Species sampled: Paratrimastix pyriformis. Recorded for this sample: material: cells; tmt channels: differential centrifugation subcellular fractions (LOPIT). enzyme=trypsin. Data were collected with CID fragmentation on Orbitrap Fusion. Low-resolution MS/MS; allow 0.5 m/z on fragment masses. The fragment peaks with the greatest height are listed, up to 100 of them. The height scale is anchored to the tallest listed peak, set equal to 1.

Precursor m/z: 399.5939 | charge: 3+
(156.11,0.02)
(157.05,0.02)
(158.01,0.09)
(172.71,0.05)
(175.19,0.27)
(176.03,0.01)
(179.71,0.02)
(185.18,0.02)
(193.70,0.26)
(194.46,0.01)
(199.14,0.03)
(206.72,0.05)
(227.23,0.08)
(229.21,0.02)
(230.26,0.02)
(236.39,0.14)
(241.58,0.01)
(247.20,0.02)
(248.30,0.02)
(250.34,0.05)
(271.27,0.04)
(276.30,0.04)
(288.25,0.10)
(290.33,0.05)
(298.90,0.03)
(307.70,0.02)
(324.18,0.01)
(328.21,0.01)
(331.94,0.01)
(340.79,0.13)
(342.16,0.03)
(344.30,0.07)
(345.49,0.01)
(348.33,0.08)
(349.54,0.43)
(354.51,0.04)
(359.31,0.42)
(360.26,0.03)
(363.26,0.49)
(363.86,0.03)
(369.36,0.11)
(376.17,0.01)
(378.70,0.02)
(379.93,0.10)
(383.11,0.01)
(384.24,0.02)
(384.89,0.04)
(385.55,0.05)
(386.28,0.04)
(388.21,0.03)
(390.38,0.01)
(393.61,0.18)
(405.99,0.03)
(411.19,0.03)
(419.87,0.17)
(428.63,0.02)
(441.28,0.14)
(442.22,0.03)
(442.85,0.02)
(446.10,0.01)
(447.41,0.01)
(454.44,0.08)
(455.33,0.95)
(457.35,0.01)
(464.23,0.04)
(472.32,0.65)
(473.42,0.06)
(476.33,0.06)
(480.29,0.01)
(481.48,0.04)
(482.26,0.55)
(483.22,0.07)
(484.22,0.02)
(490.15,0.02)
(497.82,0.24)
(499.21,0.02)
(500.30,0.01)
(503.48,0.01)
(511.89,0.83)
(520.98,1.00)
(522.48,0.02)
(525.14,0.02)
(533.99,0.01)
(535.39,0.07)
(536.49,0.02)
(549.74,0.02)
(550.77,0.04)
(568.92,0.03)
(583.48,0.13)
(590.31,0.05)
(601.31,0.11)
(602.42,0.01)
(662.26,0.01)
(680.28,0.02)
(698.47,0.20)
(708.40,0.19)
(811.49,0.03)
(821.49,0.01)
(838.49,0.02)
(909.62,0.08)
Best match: [TMT6plex]-RLPELALR
Assignment confidence: confident
Mods: a TMT 6/10/11-plex tag on the N-terminus; Molecular formula: C51[13C]4H98N15[15N]O13; Monoisotopic mass: 1195.7604 Da; Mass error: -0.4 ppm; Bonds covered: 7 of 7; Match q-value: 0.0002; Species: Paratrimastix pyriformis; Order not fixed by the main ion series: none
Ion assignments: 175.19 is y1+, 193.70 is b1++, 288.25 is y2+, 340.79 is y6-H2O++, 349.54 is y6++, 359.31 is y3+, 360.26 is y3+ 13C, 363.26 is b4++, 386.28 is b1+, 393.61 is prec-H2O+++, 419.87 is b5++, 455.33 is b6++, 472.32 is y4+, 473.42 is y4+ 13C, 481.48 is b2-H2O+, 511.89 is b7++, 601.31 is y5+, 602.42 is y5+ 13C, 698.47 is y6+, 811.49 is y7+, 909.62 is b6+